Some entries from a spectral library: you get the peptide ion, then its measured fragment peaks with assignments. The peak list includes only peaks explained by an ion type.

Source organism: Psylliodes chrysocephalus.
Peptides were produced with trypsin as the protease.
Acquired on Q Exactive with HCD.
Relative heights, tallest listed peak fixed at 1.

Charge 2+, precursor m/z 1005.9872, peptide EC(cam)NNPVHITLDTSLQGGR
175.119|0.071 <y1>; 272.071|0.049 <b2-H2O>; 289.162|0.105 <y3>; 290.081|0.086 <b2>; 417.222|0.072 <y4>;
500.154|0.106 <b4-H2O>; 518.167|0.125 <b4>; 598.195|0.050 <b5-NH3>; 617.339|0.056 <y6>; 649.347|0.151 <y12 2+>;
697.263|0.083 <b6-NH3>; 714.281|0.089 <b6>; 718.384|0.410 <y7>; 747.408|0.318 <y14 2+>; 804.430|0.069 <y15 2+>;
823.352|0.122 <a7>; 851.346|0.277 <b7>; 861.453|0.086 <y16 2+>; 941.463|0.096 <y17 2+>; 946.493|0.163 <y9>;
964.427|0.264 <b8>; 996.981|1.000 <precursor-H2O 2+>; 1047.543|0.720 <y10>; 1065.477|0.066 <b9>; 1160.625|0.458 <y11>;
1178.560|0.052 <b10>; 1293.589|0.133 <b11>; 1297.681|0.527 <y12>; 1396.741|0.076 <y13>; 1493.806|0.282 <y14>
Match probability: 0.99